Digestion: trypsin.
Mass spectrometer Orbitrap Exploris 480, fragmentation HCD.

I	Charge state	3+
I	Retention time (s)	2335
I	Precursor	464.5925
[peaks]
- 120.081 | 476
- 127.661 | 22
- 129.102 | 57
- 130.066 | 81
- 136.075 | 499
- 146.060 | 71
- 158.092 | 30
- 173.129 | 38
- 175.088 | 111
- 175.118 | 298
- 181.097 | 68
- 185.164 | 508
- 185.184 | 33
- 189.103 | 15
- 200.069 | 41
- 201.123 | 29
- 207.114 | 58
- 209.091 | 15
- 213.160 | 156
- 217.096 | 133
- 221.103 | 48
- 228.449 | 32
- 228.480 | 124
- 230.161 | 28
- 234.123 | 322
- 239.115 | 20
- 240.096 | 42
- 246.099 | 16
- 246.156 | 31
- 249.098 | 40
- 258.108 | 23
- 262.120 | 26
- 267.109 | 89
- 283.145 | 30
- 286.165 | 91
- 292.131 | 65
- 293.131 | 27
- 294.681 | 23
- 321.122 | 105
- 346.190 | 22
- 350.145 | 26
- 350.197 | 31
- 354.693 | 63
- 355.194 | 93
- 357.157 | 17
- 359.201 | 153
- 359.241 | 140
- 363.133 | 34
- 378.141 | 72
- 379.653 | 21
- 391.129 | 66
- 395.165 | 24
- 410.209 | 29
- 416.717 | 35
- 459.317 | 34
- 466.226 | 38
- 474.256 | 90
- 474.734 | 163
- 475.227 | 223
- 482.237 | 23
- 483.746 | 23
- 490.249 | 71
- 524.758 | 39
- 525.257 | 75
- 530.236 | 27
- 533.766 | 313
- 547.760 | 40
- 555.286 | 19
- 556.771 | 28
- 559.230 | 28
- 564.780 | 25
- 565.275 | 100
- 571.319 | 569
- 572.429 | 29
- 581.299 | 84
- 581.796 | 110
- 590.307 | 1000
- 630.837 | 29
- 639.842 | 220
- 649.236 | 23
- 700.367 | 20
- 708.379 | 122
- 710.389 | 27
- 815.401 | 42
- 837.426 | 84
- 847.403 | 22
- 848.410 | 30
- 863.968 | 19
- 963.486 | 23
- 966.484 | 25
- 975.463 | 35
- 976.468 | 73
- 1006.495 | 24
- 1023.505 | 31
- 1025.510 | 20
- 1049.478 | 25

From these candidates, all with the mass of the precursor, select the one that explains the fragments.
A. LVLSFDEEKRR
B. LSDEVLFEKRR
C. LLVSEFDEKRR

Option: A; peptide: LVLSFDEEKRR. b and y ions that find a matching peak: 11 for A, 6 for B and 7 for C.

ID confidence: 99%
Ion assignments:
- 120.081: immonium F
- 158.092: y1-NH3
- 173.129: internal LS-CO
- 175.118: y1
- 185.164: a2
- 201.123: internal LS
- 213.160: b2
- 230.161: y3++
- 286.165: y4-NH3++
- 294.681: y4++
- 350.197: y5-H2O++
- 359.201: y5++
- 416.717: y6++
- 459.317: y3
- 490.249: y7++
- 524.758: y8-H2O++
- 525.257: y8-NH3++
- 533.766: y8++
- 581.299: y9-H2O++
- 581.796: y9-NH3++
- 590.307: y9++
- 630.837: y10-H2O++
- 639.842: y10++
- 700.367: y5-NH3
- 815.401: y6-NH3